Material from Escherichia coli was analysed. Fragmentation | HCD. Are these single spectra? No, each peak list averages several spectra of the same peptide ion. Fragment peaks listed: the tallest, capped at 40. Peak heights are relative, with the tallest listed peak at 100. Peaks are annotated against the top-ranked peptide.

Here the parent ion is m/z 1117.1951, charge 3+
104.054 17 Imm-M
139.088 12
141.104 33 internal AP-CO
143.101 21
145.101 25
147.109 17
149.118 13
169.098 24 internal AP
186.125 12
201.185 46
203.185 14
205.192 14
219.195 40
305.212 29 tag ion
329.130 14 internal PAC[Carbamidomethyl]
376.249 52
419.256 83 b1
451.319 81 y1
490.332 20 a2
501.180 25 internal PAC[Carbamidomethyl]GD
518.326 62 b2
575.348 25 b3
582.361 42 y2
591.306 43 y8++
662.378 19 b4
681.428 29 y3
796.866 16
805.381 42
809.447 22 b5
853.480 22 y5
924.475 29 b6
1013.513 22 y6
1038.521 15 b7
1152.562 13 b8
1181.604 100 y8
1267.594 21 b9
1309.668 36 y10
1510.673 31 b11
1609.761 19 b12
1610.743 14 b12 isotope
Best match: [iTRAQ8plex]-NVGSFDNNDENVGSGMVGAPAC[Carbamidomethyl]GDVMK[iTRAQ8plex] (confidence 0.99)
Modified residues: an iTRAQ 8-plex tag on the N-terminus, carbamidomethylation on C22 and an iTRAQ 8-plex tag on K27 | Molecular formula: C124[13C]14H221N39[15N]2O49S3 | Matched intensity: 73% | Source protein: Iron-sulfur cluster assembly scaffold protein IscU (iscU, P0ACD4) | Location: 16-42 | Order taken from the database: E10-N11, G13-V17, G18-A19, P20-A21, G23-D24